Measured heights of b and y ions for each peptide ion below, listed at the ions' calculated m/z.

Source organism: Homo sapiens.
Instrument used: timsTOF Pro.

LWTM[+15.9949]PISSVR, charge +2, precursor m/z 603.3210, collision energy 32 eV
274.187 <9> <y2>, 300.171 <10> <b2>, 361.219 <13> <y3>, 401.218 <17> <b3>,
448.251 <20> <y4>, 548.254 <11> <b4>, 561.336 <16> <y5>, 645.307 <3> <b5>,
658.388 <100> <y6>, 805.424 <29> <y7>, 906.471 <31> <y8>, 1092.551 <10> <y9>

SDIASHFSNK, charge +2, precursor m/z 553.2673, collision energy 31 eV
316.150 <61> <b3>, 348.188 <70> <y3>, 387.187 <60> <b4>, 495.256 <26> <y4>,
611.278 <44> <b6>, 632.315 <68> <y5>, 719.347 <100> <y6>, 790.384 <89> <y7>,
845.379 <29> <b8>, 903.468 <67> <y8>, 959.422 <10> <b9>, 1018.495 <22> <y9>

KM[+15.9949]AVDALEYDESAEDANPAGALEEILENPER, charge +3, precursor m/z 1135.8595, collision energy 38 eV
304.162 <19> <y2>, 347.175 <30> <b3>, 401.214 <88> <y3>, 446.243 <13> <b4>,
515.257 <97> <y4>, 519.252 <62> <b9^2>, 561.270 <42> <b5>, 576.766 <65> <b10^2>,
632.307 <13> <b6>, 641.287 <55> <b11^2>, 644.300 <56> <y5>, 685.352 <38> <y12^2>,
720.322 <29> <b13^2>, 720.870 <36> <y13^2>, 745.391 <41> <b7>, 757.384 <45> <y6>,
769.396 <100> <y14^2>, 784.843 <46> <b14^2>, 826.418 <56> <y15^2>, 842.356 <18> <b15^2>,
861.936 <24> <y16^2>, 870.468 <47> <y7>, 874.434 <13> <b8>, 877.875 <39> <b16^2>,
919.450 <40> <y17^2>, 934.896 <45> <b17^2>, 983.423 <72> <b18^2>, 999.511 <45> <y8>,
1018.941 <24> <b19^2>, 1019.490 <24> <y19^2>, 1037.497 <43> <b9>, 1047.452 <28> <b20^2>,
1063.006 <48> <y20^2>, 1082.971 <23> <b21^2>, 1127.527 <25> <y21^2>, 1128.553 <22> <y9>,
1139.513 <27> <b22^2>, 1204.034 <38> <b23^2>, 1241.637 <25> <y10>, 1268.555 <40> <b24^2>,
1281.567 <23> <b11>, 1312.674 <17> <y11>, 1325.097 <42> <b25^2>, 1331.094 <50> <y24^2>,
1368.599 <38> <b12>, 1369.696 <18> <y12>, 1381.639 <40> <b26^2>, 1446.161 <41> <b27^2>,
1503.182 <28> <b28^2>, 1537.786 <13> <y14>, 1616.230 <23> <b30^2>, 1651.829 <38> <y15>,
1683.705 <6> <b15>

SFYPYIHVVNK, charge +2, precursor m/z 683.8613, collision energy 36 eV
235.108 <40> <b2>, 261.156 <10> <y2>, 360.224 <27> <y3>, 398.171 <57> <b3>,
459.293 <74> <y4>, 495.224 <20> <b4>, 596.352 <29> <y5>, 658.287 <5> <b5>,
709.436 <39> <y6>, 771.371 <21> <b6>, 872.499 <32> <y7>, 908.430 <5> <b7>,
969.552 <100> <y8>, 1007.499 <27> <b8>, 1106.567 <38> <b9>, 1132.615 <21> <y9>,
1220.610 <22> <b10>

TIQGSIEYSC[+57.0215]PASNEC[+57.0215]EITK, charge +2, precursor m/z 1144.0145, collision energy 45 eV
248.160 <50> <y2>, 343.198 <50> <b3>, 361.245 <100> <y3>, 400.219 <10> <b4>,
487.251 <46> <b5>, 490.287 <43> <y4>, 600.335 <56> <b6>, 650.318 <72> <y5>,
729.378 <83> <b7>, 779.360 <53> <y6>, 892.441 <60> <b8>, 893.403 <26> <y7>,
979.473 <81> <b9>, 980.435 <36> <y8>, 1051.472 <53> <y9>, 1139.504 <20> <b10>,
1148.525 <54> <y10>, 1307.594 <52> <b12>, 1308.556 <52> <y11>, 1394.626 <11> <b13>,
1395.588 <47> <y12>, 1558.651 <30> <y13>, 1687.694 <47> <y14>

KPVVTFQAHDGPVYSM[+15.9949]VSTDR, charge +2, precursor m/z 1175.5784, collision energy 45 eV
175.119 <19> <y1>, 424.292 <100> <b4>, 525.340 <96> <b5>, 672.408 <21> <b6>,
800.466 <56> <b7>, 1123.589 <38> <b10>

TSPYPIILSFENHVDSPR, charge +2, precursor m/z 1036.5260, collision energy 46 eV
286.140 <90> <b3>, 359.204 <48> <y3>, 449.203 <100> <b4>, 474.231 <41> <y4>,
546.256 <27> <b5>, 573.299 <12> <y5>, 659.340 <59> <b6>, 710.358 <42> <y6>,
772.424 <41> <b7>, 824.401 <10> <y7>, 885.508 <25> <b8>, 953.444 <65> <y8>,
1100.512 <42> <y9>, 1187.544 <89> <y10>, 1248.651 <69> <b11>, 1300.628 <46> <y11>,
1526.796 <25> <y13>, 1623.849 <49> <y14>

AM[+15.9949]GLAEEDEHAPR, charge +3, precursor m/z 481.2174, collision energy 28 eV
219.080 <38> <b2>, 272.172 <15> <y2>, 276.101 <47> <b3>, 343.209 <41> <y3>,
362.672 <36> <y6^2>, 427.194 <47> <y7^2>, 460.222 <22> <b5>, 480.268 <64> <y4>,
491.715 <30> <y8^2>, 527.233 <100> <y9^2>, 583.775 <58> <y10^2>, 609.310 <61> <y5>,
612.286 <56> <y11^2>, 724.337 <38> <y6>, 853.380 <82> <y7>, 982.422 <20> <y8>,
1053.460 <26> <y9>

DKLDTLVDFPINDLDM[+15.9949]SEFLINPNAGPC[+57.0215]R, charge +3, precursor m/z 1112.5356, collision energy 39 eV
244.129 <34> <b2>, 335.150 <35> <y2>, 357.213 <36> <b3>, 386.182 <40> <y7^2>,
432.202 <34> <y3>, 443.203 <61> <y8^2>, 472.240 <16> <b4>, 489.224 <51> <y4>,
560.261 <35> <y5>, 573.288 <36> <b5>, 629.822 <63> <y11^2>, 674.304 <42> <y6>,
686.361 <28> <b12^2>, 686.372 <47> <b6>, 743.875 <26> <b13^2>, 771.357 <100> <y7>,
785.440 <22> <b7>, 800.417 <41> <b14^2>, 885.400 <84> <y8>, 900.467 <26> <b8>,
931.448 <40> <b16^2>, 998.484 <23> <y9>, 1039.485 <35> <b18^2>, 1039.967 <32> <y18^2>,
1047.536 <39> <b9>, 1096.509 <33> <y19^2>, 1111.568 <21> <y10>, 1113.020 <42> <b19^2>,
1145.036 <35> <y20^2>, 1169.562 <53> <b20^2>, 1218.570 <24> <y21^2>, 1226.104 <47> <b21^2>,
1258.636 <12> <y11>, 1276.083 <35> <y22^2>, 1283.125 <37> <b22^2>, 1424.192 <14> <b25^2>,
1452.702 <8> <b26^2>, 1474.711 <6> <y13>, 1486.742 <18> <b13>

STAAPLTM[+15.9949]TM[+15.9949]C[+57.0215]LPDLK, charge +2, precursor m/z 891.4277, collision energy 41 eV
260.124 <81> <b3>, 260.197 <38> <y2>, 331.161 <61> <b4>, 428.214 <12> <b5>,
472.277 <12> <y4>, 541.298 <56> <b6>, 642.346 <82> <b7>, 745.391 <55> <y6>,
890.429 <100> <b9>, 892.427 <67> <y7>, 993.474 <25> <y8>, 1140.510 <31> <y9>,
1241.557 <12> <y10>, 1310.579 <62> <b12>, 1354.641 <36> <y11>

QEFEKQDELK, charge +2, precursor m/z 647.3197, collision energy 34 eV
258.108 <85> <b2>, 260.197 <83> <y2>, 534.219 <100> <b4>, 632.325 <26> <y5>,
662.314 <60> <b5>, 760.420 <26> <y6>, 790.373 <38> <b6>, 889.463 <34> <y7>,
1036.531 <52> <y8>